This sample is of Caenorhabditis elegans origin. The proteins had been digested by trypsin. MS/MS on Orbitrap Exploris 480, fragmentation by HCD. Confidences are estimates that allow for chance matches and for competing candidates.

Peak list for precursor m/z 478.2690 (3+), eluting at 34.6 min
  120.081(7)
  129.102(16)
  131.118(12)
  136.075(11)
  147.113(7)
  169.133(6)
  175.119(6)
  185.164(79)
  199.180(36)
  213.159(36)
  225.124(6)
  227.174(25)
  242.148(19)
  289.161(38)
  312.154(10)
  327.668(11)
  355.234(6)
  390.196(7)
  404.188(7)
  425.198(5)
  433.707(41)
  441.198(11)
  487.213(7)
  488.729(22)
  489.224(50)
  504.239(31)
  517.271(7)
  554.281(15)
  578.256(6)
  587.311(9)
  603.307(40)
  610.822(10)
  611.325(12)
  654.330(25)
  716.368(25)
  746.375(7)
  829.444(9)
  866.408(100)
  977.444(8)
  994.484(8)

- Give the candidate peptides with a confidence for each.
  VLILQPDHIDNR - almost certain

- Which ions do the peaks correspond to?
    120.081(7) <?>
  129.102(16) <?>
  131.118(12) <?>
  136.075(11) <?>
  147.113(7) <?>
  169.133(6) <?>
  175.119(6) <y1>
  185.164(79) <a2>
  199.180(36) <internal LI-CO>
  213.159(36) <b2>
  225.124(6) <?>
  227.174(25) <internal LI>
  242.148(19) <internal LQ>
  289.161(38) <y2>
  312.154(10) <?>
  327.668(11) <y5^2+>
  355.234(6) <internal ILQ>
  390.196(7) <?>
  404.188(7) <y3>
  425.198(5) <y7-NH3^2+>
  433.707(41) <y7^2+>
  441.198(11) <?>
  487.213(7) <?>
  488.729(22) <y8-H2O^2+>
  489.224(50) <y8-NH3^2+>
  504.239(31) <?>
  517.271(7) <y4>
  554.281(15) <y9^2+>
  578.256(6) <internal PDHID>
  587.311(9) <?>
  603.307(40) <?>
  610.822(10) <y10^2+>
  611.325(12) <y10^2+ iso1>
  654.330(25) <y5>
  716.368(25) <?>
  746.375(7) <?>
  829.444(9) <?>
  866.408(100) <y7>
  977.444(8) <y8-NH3>
  994.484(8) <?>

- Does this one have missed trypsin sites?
  Missed sites: 0.